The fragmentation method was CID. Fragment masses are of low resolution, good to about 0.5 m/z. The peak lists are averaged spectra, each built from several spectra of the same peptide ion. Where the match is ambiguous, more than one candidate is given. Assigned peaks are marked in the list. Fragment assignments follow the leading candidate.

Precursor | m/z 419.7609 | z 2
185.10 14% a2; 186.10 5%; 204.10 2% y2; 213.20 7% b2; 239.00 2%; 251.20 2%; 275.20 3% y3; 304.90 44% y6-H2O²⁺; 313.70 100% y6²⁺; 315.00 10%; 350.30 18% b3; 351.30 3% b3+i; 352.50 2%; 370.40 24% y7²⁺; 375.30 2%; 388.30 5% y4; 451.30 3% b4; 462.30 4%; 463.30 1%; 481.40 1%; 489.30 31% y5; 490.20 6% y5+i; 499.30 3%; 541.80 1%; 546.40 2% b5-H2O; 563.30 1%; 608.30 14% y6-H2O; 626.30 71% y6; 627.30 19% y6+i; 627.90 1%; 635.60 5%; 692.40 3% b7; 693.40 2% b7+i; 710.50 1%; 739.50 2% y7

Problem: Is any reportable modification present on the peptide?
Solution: The answer is no.

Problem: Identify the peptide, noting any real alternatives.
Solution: VLHTLAGK
Confidence: secure